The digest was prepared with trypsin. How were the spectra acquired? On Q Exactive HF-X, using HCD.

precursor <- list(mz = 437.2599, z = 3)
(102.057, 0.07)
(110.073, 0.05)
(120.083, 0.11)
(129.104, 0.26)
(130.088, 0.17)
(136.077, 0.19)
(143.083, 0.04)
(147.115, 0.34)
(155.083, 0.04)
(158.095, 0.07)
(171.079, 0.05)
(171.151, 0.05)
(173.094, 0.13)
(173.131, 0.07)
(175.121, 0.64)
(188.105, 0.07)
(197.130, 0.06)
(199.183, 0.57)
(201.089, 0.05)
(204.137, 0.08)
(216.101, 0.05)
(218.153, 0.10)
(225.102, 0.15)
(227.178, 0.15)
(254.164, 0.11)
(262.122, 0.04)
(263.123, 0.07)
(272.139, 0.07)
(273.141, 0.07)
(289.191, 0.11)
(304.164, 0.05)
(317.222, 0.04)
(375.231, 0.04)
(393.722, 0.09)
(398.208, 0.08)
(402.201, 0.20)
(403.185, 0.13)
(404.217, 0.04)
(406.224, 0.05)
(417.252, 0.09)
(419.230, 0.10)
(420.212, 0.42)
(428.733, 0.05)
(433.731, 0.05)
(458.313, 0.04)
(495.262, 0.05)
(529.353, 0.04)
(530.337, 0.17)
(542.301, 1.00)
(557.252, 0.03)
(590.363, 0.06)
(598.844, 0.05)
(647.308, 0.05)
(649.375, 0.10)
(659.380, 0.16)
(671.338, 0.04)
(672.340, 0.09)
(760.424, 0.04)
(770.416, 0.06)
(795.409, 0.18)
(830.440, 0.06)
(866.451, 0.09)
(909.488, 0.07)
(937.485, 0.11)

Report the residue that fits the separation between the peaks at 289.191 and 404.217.
The gap is 115.026, which matches aspartate (D), residue mass 115.027.

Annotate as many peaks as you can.
147.115 y1 +K | 218.153 y2 +A | 289.191 y3 +A | 404.217 y4 +D | 830.440 y8 | 542.301 y10(2+) +PR | 598.844 y11(2+) +L | 227.178 b2 +LL | 129.104 y1-H2O | 130.088 y1-NH3 | 199.183 a2 | 102.057 imm(E)

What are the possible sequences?
LLPRPETVDAAK [near certain]
Probably mixed in: NTELLER (2+, m/z 437.74): 175.121 y1 | 216.101 b2 | 304.164 y2 | 417.252 y3 | 530.337 y4 | 659.380 y5 | 760.424 y6